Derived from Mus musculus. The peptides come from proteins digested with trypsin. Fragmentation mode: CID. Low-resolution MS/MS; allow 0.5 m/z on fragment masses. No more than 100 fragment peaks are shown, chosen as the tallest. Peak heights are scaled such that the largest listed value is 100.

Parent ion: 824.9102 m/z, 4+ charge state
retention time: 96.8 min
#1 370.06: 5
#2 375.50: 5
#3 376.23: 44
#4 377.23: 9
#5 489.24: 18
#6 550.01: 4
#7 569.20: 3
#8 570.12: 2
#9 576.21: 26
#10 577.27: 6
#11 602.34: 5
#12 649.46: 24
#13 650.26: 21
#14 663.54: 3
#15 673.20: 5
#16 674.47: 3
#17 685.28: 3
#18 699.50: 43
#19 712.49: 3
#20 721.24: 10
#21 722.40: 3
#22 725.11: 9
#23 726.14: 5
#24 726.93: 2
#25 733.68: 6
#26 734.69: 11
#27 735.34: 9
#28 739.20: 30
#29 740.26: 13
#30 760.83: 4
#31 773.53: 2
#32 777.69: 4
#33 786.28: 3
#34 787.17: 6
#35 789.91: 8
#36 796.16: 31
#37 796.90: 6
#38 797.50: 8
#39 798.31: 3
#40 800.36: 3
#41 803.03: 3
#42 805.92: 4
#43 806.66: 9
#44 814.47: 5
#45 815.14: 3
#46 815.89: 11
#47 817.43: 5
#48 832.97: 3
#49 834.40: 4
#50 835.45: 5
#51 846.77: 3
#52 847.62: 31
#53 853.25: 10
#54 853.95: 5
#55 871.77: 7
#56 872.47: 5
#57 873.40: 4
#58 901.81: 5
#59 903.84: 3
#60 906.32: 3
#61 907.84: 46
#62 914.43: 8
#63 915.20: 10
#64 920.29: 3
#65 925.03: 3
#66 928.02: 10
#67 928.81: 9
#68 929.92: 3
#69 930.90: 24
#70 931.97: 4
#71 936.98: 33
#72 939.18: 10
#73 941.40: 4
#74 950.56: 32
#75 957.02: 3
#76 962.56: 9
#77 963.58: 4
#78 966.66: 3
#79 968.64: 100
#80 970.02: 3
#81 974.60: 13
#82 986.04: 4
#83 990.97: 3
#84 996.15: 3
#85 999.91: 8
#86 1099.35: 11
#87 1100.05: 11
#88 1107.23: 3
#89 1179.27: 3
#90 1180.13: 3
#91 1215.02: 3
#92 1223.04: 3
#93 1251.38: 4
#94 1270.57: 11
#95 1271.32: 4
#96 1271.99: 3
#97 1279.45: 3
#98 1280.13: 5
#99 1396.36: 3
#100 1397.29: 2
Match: (+229.16)-TC(+57.02)AYAPSGNFVAC(+57.02)GGLDNIC(+57.02)SIYSLK(+229.16) (0.99)
Calculated monoisotopic mass: 3295.6081 Da; Backbone bonds with an ion: 10 of 25; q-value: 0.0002; Precursor neutral mass: 3295.612 Da; Order not shown by the fragments: T1-Y4, P6-F10, C13-C20, S21-I22
Peak identities:
  376.23 y1
  377.23 y1 13C
  489.24 y2
  576.21 y3
  577.27 y3 13C
  699.50 b11++
  721.24 y4-H2O or y10++
  725.11 b4
  726.14 b4 13C
  734.69 b12++
  739.20 y4
  740.26 y4 13C
  796.16 b5
  915.20 y14++
  939.18 y6
  950.56 y15++
  999.91 y16++
  1099.35 y7 or b19++
  1270.57 b22-H2O++ or a10